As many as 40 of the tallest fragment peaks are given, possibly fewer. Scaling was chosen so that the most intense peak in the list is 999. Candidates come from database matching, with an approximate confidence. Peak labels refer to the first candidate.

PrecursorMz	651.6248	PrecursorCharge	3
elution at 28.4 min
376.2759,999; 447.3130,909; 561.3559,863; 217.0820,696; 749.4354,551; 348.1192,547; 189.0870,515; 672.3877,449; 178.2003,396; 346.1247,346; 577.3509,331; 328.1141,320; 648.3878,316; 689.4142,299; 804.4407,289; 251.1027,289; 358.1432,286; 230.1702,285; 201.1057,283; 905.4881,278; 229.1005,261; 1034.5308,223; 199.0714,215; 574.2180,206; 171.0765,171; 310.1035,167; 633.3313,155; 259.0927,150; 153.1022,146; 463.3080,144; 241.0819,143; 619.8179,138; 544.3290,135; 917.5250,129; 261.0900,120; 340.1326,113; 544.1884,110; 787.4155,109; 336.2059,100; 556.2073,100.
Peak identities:
- y1, 376.2759
- y2, 447.3130
- y3, 561.3559
- y4, 689.4142
- y5, 804.4407
- y6, 905.4881
- y7, 1034.5308
- b2, 217.0820
- b3, 346.1247
- y3-NH3, 544.3290
- y4-NH3, 672.3877
- y5-NH3, 787.4155
- b2-H2O, 199.0714
- b3-H2O, 328.1141
- b5-H2O, 544.1884
- a2, 189.0870
- int. PM-CO, 201.1057
- int. PM, 229.1005
- int. EE-H2O, 241.0819
- int. EE, 259.0927
- int. ME, 261.0900
- int. EPM-H2O, 340.1326
- int. EPM, 358.1432
- int. PMETD, 574.2180
- cleaved tag, 230.1702
Peptide candidates:
* SEESEEPMETDQNAK[TMT6plex] (confidence 99%)
Monoisotopic mass: 1951.8520 Da
Error: +0.3 ppm
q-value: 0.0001
Neutral mass: 1951.853 Da

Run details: The sample is from Mus musculus. For digestion, trypsin was used. Acquisition: HCD on Orbitrap Fusion Lumos.